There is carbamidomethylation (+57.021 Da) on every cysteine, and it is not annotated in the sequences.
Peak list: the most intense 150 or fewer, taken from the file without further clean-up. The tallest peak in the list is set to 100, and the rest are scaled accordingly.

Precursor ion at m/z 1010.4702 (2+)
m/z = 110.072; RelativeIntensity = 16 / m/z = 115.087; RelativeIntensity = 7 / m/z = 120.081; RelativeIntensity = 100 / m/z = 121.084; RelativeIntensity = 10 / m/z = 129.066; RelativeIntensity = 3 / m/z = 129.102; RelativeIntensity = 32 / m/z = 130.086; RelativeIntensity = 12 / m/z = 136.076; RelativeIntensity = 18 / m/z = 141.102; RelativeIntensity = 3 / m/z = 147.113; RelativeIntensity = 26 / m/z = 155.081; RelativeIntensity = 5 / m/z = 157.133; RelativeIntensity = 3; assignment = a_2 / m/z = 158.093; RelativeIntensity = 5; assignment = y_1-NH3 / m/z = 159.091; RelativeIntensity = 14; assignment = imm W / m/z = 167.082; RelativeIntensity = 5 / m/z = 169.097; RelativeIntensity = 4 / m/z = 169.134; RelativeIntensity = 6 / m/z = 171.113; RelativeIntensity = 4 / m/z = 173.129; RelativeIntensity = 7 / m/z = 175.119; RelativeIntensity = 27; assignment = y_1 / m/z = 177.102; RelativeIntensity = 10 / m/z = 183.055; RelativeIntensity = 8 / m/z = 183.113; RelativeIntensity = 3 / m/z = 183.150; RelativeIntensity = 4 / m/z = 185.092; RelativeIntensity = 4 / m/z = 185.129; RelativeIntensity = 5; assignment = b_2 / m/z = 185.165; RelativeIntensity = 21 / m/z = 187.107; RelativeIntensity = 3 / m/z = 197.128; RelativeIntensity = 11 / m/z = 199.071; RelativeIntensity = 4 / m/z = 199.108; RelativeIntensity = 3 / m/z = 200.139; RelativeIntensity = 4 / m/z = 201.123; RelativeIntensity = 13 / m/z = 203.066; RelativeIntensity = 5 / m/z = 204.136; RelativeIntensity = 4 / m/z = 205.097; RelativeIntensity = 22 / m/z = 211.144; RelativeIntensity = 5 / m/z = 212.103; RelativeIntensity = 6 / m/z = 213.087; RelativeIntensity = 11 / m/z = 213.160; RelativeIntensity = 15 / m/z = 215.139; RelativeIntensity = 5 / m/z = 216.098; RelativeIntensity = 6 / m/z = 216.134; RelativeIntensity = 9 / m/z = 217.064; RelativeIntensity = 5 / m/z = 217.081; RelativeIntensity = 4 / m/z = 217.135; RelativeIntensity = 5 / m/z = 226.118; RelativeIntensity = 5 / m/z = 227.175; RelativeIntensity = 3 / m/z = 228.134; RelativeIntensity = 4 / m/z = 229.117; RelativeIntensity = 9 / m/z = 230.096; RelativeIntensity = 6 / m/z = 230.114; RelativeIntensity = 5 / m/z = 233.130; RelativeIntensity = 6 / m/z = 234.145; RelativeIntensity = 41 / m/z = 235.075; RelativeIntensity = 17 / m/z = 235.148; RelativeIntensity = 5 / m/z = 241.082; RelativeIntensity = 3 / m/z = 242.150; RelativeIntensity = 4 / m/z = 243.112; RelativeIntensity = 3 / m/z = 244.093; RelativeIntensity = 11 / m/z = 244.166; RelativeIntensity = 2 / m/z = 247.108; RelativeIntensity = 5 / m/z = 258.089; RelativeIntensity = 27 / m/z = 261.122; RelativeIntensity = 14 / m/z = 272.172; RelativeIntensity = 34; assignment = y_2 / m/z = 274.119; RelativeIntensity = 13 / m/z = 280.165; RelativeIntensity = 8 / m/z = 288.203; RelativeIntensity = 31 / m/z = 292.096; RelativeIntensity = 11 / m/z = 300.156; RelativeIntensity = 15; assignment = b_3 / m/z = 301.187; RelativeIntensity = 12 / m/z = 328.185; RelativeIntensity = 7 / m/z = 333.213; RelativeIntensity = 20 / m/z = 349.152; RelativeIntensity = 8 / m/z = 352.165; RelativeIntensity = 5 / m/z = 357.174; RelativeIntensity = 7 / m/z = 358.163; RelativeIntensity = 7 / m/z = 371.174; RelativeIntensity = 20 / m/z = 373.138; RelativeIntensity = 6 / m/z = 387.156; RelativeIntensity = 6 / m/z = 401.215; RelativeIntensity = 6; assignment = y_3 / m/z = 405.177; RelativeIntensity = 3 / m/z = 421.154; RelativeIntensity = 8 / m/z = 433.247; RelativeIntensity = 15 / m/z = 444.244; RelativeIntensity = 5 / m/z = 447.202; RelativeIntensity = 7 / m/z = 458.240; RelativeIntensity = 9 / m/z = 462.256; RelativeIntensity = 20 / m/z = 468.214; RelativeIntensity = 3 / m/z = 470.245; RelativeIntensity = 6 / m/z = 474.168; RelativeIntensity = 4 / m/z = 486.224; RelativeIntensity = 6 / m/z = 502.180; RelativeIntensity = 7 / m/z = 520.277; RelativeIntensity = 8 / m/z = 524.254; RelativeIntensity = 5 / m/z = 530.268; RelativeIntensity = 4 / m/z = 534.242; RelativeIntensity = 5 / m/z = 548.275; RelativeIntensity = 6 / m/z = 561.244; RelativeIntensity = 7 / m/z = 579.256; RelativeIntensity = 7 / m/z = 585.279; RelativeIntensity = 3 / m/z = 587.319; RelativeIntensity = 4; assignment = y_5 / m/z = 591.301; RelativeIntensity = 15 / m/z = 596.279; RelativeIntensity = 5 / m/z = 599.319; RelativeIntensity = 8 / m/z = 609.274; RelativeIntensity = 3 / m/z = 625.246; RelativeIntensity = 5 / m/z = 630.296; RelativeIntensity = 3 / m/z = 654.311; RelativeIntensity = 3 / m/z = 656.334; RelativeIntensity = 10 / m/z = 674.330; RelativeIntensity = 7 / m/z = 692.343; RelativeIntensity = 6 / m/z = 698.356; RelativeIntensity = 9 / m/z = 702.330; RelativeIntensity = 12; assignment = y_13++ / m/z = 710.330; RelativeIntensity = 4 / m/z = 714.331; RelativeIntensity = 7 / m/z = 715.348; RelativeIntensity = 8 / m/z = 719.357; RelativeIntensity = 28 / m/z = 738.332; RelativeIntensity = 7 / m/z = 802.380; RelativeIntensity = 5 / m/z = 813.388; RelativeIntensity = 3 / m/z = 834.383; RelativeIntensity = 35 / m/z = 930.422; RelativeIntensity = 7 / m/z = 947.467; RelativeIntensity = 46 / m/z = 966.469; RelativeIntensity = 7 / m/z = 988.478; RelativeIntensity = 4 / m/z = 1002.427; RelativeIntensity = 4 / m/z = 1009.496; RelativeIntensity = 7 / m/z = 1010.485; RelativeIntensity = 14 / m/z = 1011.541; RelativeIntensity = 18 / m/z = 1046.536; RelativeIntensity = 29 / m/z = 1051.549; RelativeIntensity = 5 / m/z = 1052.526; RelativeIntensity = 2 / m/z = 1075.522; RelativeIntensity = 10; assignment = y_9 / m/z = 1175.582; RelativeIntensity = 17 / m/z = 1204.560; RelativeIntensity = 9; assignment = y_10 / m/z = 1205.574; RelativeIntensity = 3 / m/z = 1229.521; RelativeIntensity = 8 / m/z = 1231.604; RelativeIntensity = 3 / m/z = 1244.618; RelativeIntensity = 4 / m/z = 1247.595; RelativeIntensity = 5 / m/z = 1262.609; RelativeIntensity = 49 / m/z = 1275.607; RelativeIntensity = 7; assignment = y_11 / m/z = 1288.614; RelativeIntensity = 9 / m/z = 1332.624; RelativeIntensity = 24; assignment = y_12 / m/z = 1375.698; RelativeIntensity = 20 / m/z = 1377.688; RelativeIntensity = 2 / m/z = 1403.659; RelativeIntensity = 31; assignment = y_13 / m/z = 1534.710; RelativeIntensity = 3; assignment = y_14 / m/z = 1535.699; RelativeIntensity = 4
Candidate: LADWMAGAESCLQSVEPR, probability 0.99
Mods: only the fixed ones
Molecular formula: C85H134N24O29S2
Calculated mass: 2018.9190 Da
Explained intensity: 13%
Bond coverage: 12 of 17
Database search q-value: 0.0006

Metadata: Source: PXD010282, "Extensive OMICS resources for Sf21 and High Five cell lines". Species listed for the study: Spodoptera frugiperda and Trichoplusia ni. The proteins underwent trypsin digestion. Peaks come from MaxQuant's processed lists, in which most multiply charged fragments are given as 1+.